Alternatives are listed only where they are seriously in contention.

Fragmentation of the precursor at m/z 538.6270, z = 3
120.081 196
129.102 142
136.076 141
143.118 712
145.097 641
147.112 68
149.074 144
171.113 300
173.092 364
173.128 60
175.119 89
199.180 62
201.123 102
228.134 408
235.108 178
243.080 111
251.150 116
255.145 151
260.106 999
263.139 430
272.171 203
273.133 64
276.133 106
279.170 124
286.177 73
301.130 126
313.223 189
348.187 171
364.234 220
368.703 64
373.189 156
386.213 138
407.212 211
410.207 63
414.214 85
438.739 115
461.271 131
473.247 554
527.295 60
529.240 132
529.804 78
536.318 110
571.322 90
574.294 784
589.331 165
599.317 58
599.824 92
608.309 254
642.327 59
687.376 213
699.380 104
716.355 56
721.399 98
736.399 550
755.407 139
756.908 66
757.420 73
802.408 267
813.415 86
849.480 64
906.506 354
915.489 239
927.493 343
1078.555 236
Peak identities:
136.076 → imm. Y
145.097 → a2
173.092 → b2
175.119 → y1
255.145 → y2-NH3
272.171 → y2
286.177 → b3
364.234 → internal-LLH
386.213 → y3
414.214 → internal-LHY
473.247 → y4
527.295 → internal-LLHY
529.240 → internal-HYLD
536.318 → b5
571.322 → b10++
574.294 → y5
608.309 → y10++
687.376 → y6
699.380 → b6
721.399 → y12++
756.908 → y13++
802.408 → y7
915.489 → y8
927.493 → b8
1078.555 → y9
ID: TALLHYLDITSNPR, probability 99%
Formula: C72H116N20O22
Monoisotopic mass: 1612.8573 Da
Precursor mass error: +1.2 ppm
Explained intensity: 44%
Bond coverage: 13 of 13
Source protein: NADPH--cytochrome P450 reductase (PSYICH_LOCUS1634, A0A9P0CGC0)
Location: 391-404
Neutral mass: 1612.859 Da
Stretches of unproven order: none

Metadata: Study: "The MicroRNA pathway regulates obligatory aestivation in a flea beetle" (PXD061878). Sample from Psylliodes chrysocephalus. Sample conditions: material: whole body, adult females (pool of 4). The peptides result from digestion with trypsin. The instrument was Q Exactive, and the fragmentation method was HCD.